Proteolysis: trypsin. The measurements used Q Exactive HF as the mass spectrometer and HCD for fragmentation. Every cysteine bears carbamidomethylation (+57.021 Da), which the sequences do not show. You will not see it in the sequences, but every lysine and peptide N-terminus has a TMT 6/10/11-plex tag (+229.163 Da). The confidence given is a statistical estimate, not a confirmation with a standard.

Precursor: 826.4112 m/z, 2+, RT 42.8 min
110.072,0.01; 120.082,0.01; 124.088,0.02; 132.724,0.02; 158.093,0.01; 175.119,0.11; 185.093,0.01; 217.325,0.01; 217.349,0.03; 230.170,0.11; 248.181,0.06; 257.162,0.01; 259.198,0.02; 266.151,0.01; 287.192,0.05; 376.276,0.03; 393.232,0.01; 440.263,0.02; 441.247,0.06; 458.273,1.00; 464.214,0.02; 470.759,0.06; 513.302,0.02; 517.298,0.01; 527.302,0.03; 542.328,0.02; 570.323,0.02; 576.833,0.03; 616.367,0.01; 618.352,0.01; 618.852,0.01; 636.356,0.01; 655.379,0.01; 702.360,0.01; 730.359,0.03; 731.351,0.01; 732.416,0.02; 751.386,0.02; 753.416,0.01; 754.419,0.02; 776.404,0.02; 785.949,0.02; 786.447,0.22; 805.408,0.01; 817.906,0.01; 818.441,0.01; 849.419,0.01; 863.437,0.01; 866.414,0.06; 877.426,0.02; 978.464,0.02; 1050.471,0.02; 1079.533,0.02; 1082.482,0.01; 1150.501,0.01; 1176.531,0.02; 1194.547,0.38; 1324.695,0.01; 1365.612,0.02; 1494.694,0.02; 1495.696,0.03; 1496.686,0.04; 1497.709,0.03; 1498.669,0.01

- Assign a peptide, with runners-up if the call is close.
  GPWCFTTDPSVR
Certainty: 0.99

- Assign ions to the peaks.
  {"immonium F": 120.082, "y1-NH3": 158.093, "y1": 175.119, "int(PS)": 185.093, "whole tag": 230.170, "y2-NH3": 257.162, "a1": 259.198, "b1": 287.192, "y4-H2O": 440.263, "y4-NH3": 441.247, "y4": 458.273, "a3": 542.328, "b3": 570.323, "a4": 702.360, "b4": 730.359, "p-NH3 2+": 817.906, "b5": 877.426, "b6": 978.464, "b7": 1079.533, "y9": 1082.482, "b8-H2O": 1176.531, "b8": 1194.547, "y11": 1365.612}

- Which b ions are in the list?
  b1, b3, b4, b5, b6, b7 and b8.

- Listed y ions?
  y1, y4, y9 and y11.

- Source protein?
  Plasminogen (Plg, Q01177), residues 434 to 445.

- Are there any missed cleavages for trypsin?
  The peptide contains none.